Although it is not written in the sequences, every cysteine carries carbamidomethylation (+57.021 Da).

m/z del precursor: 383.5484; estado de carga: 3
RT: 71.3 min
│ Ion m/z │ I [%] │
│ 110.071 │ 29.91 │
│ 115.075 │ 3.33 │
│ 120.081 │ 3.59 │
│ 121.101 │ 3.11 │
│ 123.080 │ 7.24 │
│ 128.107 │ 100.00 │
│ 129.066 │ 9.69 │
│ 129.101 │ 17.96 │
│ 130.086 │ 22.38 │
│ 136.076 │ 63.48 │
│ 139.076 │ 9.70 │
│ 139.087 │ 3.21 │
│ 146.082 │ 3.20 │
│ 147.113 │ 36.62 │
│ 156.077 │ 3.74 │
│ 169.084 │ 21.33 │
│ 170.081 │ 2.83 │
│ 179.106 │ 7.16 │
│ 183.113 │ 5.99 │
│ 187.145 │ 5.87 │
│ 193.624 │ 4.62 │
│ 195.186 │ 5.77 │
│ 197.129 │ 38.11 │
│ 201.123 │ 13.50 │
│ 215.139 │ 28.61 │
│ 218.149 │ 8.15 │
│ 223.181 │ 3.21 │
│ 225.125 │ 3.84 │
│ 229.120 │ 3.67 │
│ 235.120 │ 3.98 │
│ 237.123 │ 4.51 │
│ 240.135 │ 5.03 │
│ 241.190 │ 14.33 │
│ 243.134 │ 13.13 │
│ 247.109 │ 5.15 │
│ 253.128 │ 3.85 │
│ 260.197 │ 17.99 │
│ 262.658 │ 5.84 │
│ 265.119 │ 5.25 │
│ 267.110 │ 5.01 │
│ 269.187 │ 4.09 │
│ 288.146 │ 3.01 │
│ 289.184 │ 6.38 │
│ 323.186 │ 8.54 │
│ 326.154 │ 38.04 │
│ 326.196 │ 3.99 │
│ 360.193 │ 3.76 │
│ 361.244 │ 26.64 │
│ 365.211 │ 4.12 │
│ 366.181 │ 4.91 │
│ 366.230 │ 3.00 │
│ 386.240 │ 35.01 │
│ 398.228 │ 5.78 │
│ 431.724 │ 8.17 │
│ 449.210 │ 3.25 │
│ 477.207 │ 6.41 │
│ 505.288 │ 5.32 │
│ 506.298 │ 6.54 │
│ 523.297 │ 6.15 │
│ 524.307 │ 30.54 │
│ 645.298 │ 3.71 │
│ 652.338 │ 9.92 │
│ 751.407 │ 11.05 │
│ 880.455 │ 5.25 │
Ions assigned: 110.07 -> H immonium, 128.11 -> a1, 129.10 -> y1-H2O, 130.09 -> y1-NH3, 147.11 -> y1, 193.62 -> y4++, 201.12 -> y2-NH3, 215.14 -> internal-LE-CO, 218.15 -> y2, 225.13 -> internal-LE-H2O, 229.12 -> internal-EV, 235.12 -> internal-HP, 240.14 -> internal-PAA, 241.19 -> a2, 243.13 -> internal-LE, 267.11 -> internal-EH, 269.19 -> b2, 289.18 -> y3, 386.24 -> y4, 398.23 -> b3, 431.72 -> y8-H2O++, 523.30 -> y5, 652.34 -> y6, 751.41 -> y7, 880.46 -> y8
Top hit: [Acetyl]-LLEVEHPAAK [very likely, 85%]
PTMs: acetylation on the N-terminus; Mass error: -0.3 ppm; Intensity explained: 50%; Bonds covered: 8 of 9; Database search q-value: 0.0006; Species: Mus musculus; Measured neutral mass: 1147.623 Da

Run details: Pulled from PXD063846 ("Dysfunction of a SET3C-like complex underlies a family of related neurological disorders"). The sample is from Mus musculus. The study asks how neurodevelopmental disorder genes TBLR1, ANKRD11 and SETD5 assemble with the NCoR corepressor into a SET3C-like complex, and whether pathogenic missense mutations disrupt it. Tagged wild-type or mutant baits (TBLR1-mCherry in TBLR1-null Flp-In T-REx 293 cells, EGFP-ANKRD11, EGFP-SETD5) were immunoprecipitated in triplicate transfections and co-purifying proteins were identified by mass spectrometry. The sample: strain: Flp-In T-REx 293; material: cells; genotype: TBLR1 knockout; treatment: bait: wild-type TBLR1-mCherry. Digested with trypsin. MS2 fragmentation method: HCD.